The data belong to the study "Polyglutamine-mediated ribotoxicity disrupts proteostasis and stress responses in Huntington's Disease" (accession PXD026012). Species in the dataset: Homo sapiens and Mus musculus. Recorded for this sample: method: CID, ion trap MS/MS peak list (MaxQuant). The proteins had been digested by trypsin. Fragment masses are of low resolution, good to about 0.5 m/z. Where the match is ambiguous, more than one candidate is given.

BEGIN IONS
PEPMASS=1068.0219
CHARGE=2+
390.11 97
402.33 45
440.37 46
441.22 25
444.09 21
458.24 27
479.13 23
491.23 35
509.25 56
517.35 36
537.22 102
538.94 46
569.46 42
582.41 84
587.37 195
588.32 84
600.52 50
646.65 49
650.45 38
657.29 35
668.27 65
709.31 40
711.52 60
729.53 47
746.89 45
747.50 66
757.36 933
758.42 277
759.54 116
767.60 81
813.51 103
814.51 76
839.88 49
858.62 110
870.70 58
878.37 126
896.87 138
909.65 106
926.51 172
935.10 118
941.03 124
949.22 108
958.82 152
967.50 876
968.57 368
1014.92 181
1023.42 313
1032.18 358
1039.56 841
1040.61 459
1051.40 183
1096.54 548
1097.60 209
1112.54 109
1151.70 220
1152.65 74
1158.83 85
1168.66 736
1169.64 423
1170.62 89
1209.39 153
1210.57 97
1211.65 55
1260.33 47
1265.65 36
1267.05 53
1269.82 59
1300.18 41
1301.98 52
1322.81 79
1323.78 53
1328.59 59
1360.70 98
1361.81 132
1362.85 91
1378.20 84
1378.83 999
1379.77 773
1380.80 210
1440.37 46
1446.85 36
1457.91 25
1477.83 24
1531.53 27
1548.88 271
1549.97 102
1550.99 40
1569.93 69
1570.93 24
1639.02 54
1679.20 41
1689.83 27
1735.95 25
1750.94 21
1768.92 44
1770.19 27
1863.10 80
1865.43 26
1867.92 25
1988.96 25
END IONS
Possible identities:
1) [+57.0215]-TNGKEPELLEPIPYEFMA [0.70]
Assignments:
* 757.36 = y6
* 967.50 = y8 +PI
* 1096.54 = y9 +E
* 1322.81 = y11 +LL
* 1548.88 = y13 +PE
* 1863.10 = y16 +GKE
* 458.24 = b4
* 587.37 = b5 +E
* 813.51 = b7 +PE
* 926.51 = b8 +L
* 1039.56 = b9 +L
* 1168.66 = b10 +E
* 1265.65 = b11 +P
* 1378.83 = b12 +I
* 1639.02 = b14 +PY
* 1023.42 = b17^2 +EFM
* 440.37 = b4-H2O
* 1360.70 = b12-H2O
* 1361.81 = b12-NH3
* 1457.91 = b13-H2O
* 1750.94 = b15-NH3
* 588.32 = b5+i
* 758.42 = y6+i
* 968.57 = y8+i
* 1040.61 = b9+i
* 1097.60 = y9+i
* 1169.64 = b10+i
* 1323.78 = y11+i
* 1362.85 = b12-NH3+i
* 1379.77 = b12+i
* 1549.97 = y13+i